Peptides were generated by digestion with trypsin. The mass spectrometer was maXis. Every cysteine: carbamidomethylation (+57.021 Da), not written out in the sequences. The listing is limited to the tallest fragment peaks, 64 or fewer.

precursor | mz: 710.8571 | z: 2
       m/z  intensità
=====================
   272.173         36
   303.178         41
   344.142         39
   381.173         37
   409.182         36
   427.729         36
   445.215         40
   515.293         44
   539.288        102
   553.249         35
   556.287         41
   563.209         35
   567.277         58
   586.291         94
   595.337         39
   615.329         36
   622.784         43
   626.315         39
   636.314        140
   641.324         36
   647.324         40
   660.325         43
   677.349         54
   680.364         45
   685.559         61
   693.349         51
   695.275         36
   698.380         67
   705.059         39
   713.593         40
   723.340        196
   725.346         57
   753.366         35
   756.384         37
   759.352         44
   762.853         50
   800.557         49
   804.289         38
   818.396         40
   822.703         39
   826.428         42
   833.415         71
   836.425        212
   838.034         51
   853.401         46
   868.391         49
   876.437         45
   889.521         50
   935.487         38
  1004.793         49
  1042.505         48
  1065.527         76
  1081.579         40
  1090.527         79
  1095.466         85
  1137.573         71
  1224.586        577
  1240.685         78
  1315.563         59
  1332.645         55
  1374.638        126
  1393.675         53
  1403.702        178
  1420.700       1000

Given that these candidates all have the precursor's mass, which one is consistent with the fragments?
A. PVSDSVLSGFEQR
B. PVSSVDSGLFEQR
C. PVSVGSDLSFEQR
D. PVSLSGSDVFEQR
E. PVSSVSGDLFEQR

Candidate A: PVSDSVLSGFEQR.

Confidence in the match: 0.99
Peak assignments:
y(2) 303.178
b(4)-H2O 381.173
b(6)-H2O 567.277
y(5) 636.314
b(7)-H2O 680.364
b(7) 698.380
y(6) 723.340
y(7) 836.425
y(8) 935.487
y(10) 1137.573
y(11) 1224.586
precursor 1420.700